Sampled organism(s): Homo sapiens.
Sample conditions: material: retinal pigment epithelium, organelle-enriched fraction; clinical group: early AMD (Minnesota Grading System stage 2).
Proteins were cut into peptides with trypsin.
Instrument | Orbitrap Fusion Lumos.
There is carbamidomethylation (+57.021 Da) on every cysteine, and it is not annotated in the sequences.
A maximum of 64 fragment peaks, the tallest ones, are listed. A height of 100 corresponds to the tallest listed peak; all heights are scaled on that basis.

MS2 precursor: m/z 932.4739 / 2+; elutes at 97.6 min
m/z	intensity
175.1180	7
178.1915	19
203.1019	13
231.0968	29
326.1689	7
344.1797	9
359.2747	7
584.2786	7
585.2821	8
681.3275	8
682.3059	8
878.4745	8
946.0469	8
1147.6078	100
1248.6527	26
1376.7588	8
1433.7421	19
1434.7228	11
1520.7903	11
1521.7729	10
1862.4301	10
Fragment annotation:
y1+ 175.1180
a2+ 203.1019
b2+ 231.0968
b3-H2O+ 326.1689
b3+ 344.1797
y7+ 878.4745
y10+ 1147.6078
y11+ 1248.6527
y13+ 1433.7421
y14+ 1520.7903
Leading candidate: TELSGQTPATSELNFLR
Estimated confidence: probable, 90%
Modified residues: none
Mass error: -2.2 ppm
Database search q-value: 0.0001
Source protein: FERM domain-containing protein 5 (FRMD5, Q7Z6J6)
Location: 181-197
Organism: Homo sapiens
Precursor neutral mass: 1862.933 Da
Order not shown by the fragments: T1-E2, G5-Q6, P8-T10, S11-L16